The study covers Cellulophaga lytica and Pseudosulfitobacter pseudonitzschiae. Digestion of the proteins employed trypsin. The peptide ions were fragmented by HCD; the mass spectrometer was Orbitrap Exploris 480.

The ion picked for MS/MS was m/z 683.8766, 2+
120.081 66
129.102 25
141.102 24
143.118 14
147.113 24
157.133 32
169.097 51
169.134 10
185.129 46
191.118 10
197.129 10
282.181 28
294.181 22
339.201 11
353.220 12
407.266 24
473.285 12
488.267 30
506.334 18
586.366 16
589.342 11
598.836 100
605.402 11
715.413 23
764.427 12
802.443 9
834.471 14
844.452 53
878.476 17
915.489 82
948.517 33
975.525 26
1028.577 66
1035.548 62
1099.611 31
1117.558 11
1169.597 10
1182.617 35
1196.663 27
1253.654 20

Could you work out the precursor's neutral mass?
1365.739 Da, found by subtracting 1.00728 from the m/z and multiplying the difference by 2.

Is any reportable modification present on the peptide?
No reportable modification.

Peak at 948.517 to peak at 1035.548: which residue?
Gap of 87.031 observed, consistent with residue mass 87.032 for serine (S).

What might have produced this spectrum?
IAFSNNDVVLFK
Certainty: almost certain, 99%

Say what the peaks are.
[(120.081, "imm F"), (1035.548, "y9"), (185.129, "b2"), (1182.617, "y10"), (948.517, "y8"), (157.133, "a2"), (129.102, "y1-H2O"), (147.113, "y1"), (407.266, "y3"), (294.181, "y2"), (1253.654, "y11"), (506.334, "y4"), (834.471, "y7"), (605.402, "y5")]
Apparently also in the isolation window: KIGFDQIAEDKVGVLAAPNYNNLLK (4+, m/z 683.38): y6 764.427, b7 802.443, y7 878.476, y8 975.525, b10 1117.558